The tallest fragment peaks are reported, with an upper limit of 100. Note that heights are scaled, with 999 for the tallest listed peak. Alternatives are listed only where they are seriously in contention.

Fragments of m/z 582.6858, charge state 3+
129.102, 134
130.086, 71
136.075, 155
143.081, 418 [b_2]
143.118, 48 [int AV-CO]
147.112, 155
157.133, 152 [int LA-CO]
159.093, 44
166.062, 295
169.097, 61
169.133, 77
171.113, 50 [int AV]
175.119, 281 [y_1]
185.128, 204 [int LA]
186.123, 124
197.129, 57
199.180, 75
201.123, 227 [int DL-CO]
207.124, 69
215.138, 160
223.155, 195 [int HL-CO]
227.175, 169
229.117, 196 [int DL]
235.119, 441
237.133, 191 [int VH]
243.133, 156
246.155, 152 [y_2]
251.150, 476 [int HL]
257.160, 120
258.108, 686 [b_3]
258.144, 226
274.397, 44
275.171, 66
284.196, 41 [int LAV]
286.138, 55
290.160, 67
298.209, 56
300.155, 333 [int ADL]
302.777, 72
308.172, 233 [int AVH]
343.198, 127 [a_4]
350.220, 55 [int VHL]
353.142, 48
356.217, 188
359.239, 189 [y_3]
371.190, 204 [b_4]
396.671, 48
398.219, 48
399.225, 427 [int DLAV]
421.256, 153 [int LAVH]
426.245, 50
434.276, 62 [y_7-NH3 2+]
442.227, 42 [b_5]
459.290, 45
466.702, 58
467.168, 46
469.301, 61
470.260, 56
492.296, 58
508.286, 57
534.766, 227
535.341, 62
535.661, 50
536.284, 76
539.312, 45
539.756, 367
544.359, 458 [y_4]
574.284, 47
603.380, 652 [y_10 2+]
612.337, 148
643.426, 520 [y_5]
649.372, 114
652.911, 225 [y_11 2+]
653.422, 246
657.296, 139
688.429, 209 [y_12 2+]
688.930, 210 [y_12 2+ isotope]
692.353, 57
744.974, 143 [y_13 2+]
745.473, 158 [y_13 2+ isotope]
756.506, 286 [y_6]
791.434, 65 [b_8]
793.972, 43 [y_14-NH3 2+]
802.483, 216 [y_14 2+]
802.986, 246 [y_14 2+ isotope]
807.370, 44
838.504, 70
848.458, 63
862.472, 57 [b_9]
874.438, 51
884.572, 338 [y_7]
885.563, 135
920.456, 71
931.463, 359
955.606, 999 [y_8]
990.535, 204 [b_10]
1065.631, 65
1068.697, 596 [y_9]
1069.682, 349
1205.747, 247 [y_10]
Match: AADLAVHLAQIVK[+57.0215]LAR (confidence 0.90)
Modified residues: carbamidomethylation on K13
Chemical formula: C78H136N24O21
Monoisotopic mass: 1745.0312 Da
Precursor mass error: +2.5 ppm
Source protein: Succinate--CoA ligase [ADP-forming] subunit beta, mitochondrial (ScsbetaA, Q95U38)
Observed mass: 1745.036 Da
Stretches of unproven order: none

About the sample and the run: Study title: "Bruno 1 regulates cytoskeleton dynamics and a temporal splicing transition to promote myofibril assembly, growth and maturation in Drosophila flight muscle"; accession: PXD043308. Biological source: Drosophila melanogaster. Experimental condition: material: flight muscle. Digestion enzyme: trypsin. Spectra were acquired by HCD fragmentation; the instrument was Q Exactive HF.